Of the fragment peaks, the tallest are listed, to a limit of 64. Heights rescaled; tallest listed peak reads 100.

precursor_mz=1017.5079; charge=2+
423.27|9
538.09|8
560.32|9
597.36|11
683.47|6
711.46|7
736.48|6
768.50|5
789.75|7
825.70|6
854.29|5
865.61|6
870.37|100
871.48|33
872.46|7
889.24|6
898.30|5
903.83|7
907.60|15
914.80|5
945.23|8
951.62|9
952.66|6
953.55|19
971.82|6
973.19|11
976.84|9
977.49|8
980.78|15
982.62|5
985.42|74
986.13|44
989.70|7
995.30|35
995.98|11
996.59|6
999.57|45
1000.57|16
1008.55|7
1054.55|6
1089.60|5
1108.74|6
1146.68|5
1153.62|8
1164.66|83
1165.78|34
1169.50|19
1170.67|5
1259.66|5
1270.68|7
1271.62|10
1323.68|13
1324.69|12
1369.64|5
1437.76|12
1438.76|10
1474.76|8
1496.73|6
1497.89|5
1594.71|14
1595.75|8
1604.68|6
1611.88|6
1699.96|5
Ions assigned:
| m/z | ion |
|---|---|
| 423.27 | b3-NH3 |
| 597.36 | y4 |
| 736.48 | a6 |
| 865.61 | b7 |
| 870.37 | y7 |
| 871.48 | y7 13C |
| 985.42 | y8 |
| 1008.55 | precursor-H2O^2+ |
| 1054.55 | y9-H2O |
| 1146.68 | b10-H2O |
| 1164.66 | b10 |
| 1165.78 | b10 13C |
| 1169.50 | y10 |
| 1170.67 | y10 13C |
| 1270.68 | y11 |
| 1369.64 | y12 |
| 1437.76 | b13 |
| 1438.76 | b13 13C |
| 1594.71 | y14 |
| 1595.75 | y14 13C |
| 1699.96 | b15 |
Interpretation: [+57.0215]-LRLPQVTPSDSGEYVC[+57.0215]R
Conf.: medium
Precursor neutral mass: 2033.001 Da

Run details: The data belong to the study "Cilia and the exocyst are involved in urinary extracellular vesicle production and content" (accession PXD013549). The analysed material came from Canis lupus familiaris. Recorded for this sample: strain: MDCK; material: extracellular vesicles from conditioned medium; medium: MEM with 5% exosome-depleted FBS; extract: ultracentrifugation pellet, tryptic digest. The protein sample was treated with trypsin for digestion. For these measurements the instrument was LTQ Orbitrap Elite. Fragment m/z values are accurate only to about 0.5.